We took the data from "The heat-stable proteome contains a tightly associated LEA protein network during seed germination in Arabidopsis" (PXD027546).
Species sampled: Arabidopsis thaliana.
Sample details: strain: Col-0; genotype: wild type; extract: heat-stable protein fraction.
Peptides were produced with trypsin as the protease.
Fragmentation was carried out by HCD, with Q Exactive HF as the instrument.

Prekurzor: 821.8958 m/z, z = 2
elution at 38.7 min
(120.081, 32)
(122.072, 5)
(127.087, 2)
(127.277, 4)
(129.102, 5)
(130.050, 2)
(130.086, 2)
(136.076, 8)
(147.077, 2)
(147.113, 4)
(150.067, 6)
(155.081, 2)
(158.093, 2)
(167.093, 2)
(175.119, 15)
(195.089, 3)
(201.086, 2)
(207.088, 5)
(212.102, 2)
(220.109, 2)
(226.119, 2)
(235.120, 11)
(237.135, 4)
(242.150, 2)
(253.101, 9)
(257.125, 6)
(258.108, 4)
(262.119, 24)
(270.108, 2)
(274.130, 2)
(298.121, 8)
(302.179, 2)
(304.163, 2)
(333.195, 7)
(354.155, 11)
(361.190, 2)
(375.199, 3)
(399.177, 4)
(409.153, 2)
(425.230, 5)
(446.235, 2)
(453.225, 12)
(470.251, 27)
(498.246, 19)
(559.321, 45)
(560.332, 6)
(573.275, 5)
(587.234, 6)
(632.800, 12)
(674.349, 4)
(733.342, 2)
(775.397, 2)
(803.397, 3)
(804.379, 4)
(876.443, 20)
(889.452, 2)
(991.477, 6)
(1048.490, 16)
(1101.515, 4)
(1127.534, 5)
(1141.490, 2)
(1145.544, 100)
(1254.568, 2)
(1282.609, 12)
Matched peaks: 175.119 y1 +R, 304.163 y2 +E, 375.199 y3 +A, 446.235 y4 +A, 559.321 y5 +L, 674.349 y6 +D, 775.397 y7 +T, 876.443 y8 +T, 991.477 y9 +D, 1048.490 y10 +G, 1145.544 y11 +P, 573.275 y11 2+, 1282.609 y12 +H, 262.119 b3 +GGF, 361.190 b4 +V, 498.246 b5 +H, 158.093 y1-NH3, 1127.534 y11-H2O, 632.800 y12-H2O 2+, 333.195 a4, 470.251 a5, 127.087 int. PG-CO, 155.081 int. PG, 201.086 int. AE, 235.120 int. HP, 237.135 int. VH, 270.108 int. PGD, 587.234 int. PGDTTD, 120.081 immonium F
Peptide call: GGFVHPGDTTDLAAER - confident
Mods: none; Chemical formula: C70H107N21O25; Monoisotopic mass: 1641.7747 Da; Precursor error: +1.4 ppm; Matched intensity: 73%; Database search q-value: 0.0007; Measured neutral mass: 1641.777 Da